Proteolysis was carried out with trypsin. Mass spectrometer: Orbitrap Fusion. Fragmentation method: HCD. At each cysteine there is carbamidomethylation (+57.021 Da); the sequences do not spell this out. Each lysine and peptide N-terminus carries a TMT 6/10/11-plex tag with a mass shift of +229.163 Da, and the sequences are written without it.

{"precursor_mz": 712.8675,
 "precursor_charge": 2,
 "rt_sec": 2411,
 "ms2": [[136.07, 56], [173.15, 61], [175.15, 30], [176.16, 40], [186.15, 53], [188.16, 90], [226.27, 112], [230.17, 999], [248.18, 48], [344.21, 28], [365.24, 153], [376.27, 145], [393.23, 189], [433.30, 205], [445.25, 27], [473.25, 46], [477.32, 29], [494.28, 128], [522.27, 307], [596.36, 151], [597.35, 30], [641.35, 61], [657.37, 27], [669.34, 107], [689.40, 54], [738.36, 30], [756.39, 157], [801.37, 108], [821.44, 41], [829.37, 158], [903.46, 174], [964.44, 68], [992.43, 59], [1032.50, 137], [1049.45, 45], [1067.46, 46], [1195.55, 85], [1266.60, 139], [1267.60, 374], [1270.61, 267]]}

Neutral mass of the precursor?
Neutral mass = 2 × (m/z − 1.00728) = 1423.720 Da.

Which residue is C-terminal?
Residue: lysine (K).

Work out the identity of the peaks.
- y1+, 376.27
- y2+, 433.30
- y3+, 596.36
- y4+, 756.39
- y5+, 903.46
- y6+, 1032.50
- b1+, 393.23
- b2+, 522.27
- b3+, 669.34
- b4+, 829.37
- b5+, 992.43
- b6+, 1049.45
- a1+, 365.24
- a2+, 494.28
- a3+, 641.35
- a4+, 801.37
- a5+, 964.44
- imm(Y), 136.07
- cleaved tag, 230.17

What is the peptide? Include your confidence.
1) YEFCYGK (confidence 0.99)

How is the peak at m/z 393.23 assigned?
m/z 393.23: b1+, the first residue (Y), charge 1+.

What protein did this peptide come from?
Endoplasmic reticulum lectin 1 (ERLEC1, Q96DZ1), residues 354 to 360.

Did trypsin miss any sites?
None present.

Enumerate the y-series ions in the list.
y1, y2, y3, y4, y5 and y6.